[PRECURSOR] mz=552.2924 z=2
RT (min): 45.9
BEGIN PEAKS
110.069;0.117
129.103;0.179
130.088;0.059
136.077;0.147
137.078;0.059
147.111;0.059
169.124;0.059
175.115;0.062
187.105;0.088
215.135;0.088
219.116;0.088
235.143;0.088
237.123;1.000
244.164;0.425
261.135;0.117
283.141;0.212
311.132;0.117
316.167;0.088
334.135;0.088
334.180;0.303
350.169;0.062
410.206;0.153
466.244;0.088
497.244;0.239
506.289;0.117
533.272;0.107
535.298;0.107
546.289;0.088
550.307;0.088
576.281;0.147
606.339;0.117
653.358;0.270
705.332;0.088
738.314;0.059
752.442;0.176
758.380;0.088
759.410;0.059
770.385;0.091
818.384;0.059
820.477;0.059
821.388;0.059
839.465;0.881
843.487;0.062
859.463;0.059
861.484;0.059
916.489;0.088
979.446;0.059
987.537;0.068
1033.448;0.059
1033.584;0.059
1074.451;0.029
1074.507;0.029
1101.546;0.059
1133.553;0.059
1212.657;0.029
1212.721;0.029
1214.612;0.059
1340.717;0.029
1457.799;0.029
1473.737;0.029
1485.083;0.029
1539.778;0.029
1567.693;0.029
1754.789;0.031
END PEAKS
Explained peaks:
147.111: y1 +K
244.164: y2 +P
506.289: y4 +YV
653.358: y5 +F
752.442: y6 +V
839.465: y7 +S
130.088: y1-NH3
334.135: b3-H2O
237.123: a2
187.105: SV internal
350.169: YSV internal
410.206: VFY internal
136.077: immonium Y
Suggested sequence: TYSVFYVPK
Probability correct: 99%
Calculated mass: 1102.5699 Da
Precursor error: +0.3 ppm
Explained intensity: 46%
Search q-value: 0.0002
Residues the ladder does not order: T1-Y2, Y6-V7

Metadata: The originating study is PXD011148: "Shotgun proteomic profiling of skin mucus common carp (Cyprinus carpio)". Sample: Cyprinus carpio. Conditions of this sample: material: skin mucus; treatment: non-exposed control; group: non-exposed control. Proteolysis: trypsin. The instrument used was TripleTOF 5600.